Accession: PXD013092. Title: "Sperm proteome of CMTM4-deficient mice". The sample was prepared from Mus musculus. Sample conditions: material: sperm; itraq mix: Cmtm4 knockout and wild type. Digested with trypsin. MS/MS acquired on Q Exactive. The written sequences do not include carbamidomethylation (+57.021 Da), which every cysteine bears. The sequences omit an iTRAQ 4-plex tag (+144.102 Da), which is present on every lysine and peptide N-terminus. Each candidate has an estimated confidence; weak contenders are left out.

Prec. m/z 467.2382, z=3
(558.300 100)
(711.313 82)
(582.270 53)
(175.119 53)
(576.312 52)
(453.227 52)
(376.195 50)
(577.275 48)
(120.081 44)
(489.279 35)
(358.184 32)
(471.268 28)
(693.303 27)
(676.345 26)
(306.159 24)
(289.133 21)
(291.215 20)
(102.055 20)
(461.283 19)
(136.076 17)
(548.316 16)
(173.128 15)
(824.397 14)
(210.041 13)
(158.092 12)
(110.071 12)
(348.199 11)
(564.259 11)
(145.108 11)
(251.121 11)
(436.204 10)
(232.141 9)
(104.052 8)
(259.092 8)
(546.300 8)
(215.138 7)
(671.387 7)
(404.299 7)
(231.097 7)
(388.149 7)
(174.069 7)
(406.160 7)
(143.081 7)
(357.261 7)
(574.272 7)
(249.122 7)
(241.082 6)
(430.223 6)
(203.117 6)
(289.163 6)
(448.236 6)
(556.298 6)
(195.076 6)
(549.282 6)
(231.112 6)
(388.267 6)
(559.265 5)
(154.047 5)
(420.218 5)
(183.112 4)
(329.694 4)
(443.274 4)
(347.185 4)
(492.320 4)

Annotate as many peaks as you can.
y1 at 175.119 | y2 at 306.159 | y3 at 453.227 | y4 at 582.270 | y5 at 711.313 | y6 at 824.397 | b1 at 232.141 | b2 at 289.163 | b3 at 376.195 | b4 at 489.279 | b5 at 576.312 | y1-NH3 at 158.092 | y2-NH3 at 289.133 | y3-NH3 at 436.204 | y4-H2O at 564.259 | y5-H2O at 693.303 | b3-H2O at 358.184 | b4-H2O at 471.268 | b5-H2O at 558.300 | b6-H2O at 671.387 | a3 at 348.199 | a4 at 461.283 | a5 at 548.316 | internal EE-CO at 231.097 | internal EE-H2O at 241.082 | internal EE at 259.092 | internal EEF-H2O at 388.149 | internal EEF at 406.160 | Imm-E at 102.055 | Imm-M at 104.052 | Imm-F at 120.081 | tag ion at 145.108

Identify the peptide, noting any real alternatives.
{"SGSLSIEEFMR": "99%"}

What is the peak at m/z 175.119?
Ion y1 is the peak at m/z 175.119: the last residue (R), charge 1+.